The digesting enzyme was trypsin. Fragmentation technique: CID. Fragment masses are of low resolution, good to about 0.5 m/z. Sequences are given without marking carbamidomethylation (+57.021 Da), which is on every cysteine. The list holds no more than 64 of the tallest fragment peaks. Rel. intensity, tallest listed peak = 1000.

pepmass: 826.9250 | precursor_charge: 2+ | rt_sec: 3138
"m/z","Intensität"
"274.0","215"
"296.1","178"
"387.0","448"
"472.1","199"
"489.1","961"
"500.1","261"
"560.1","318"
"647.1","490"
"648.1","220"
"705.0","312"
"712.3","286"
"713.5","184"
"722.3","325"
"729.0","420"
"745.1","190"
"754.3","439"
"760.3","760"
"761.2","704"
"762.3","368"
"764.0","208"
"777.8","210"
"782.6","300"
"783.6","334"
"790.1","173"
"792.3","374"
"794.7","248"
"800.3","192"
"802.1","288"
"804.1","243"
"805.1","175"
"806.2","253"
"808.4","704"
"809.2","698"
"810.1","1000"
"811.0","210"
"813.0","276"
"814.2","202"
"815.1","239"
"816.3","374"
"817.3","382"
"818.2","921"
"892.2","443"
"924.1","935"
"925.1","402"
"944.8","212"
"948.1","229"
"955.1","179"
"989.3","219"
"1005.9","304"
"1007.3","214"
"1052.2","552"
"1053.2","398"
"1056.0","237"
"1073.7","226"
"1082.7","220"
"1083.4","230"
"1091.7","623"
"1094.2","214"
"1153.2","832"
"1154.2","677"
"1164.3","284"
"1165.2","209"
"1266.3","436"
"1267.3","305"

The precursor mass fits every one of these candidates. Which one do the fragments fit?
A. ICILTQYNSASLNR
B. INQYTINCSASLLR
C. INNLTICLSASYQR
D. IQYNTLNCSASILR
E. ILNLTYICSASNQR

The answer is A. The number of matched b and y ions is 14 for A, 5 for B, 1 for C, 4 for D and 1 for E.

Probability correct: 0.99
Assigned peaks:
* 274.0 = b2
* 387.0 = b3
* 472.1 = a4 or y4-NH3
* 489.1 = y4
* 500.1 = b4
* 560.1 = y5
* 647.1 = y6
* 648.1 = y6 isotope
* 712.3 = b6-NH3
* 729.0 = b6
* 761.2 = y7
* 762.3 = y7 isotope
* 892.2 = b7
* 924.1 = y8
* 925.1 = y8 isotope
* 989.3 = b8-NH3
* 1052.2 = y9
* 1053.2 = y9 isotope
* 1153.2 = y10
* 1154.2 = y10 isotope
* 1164.3 = b10
* 1165.2 = b10 isotope
* 1266.3 = y11
* 1267.3 = y11 isotope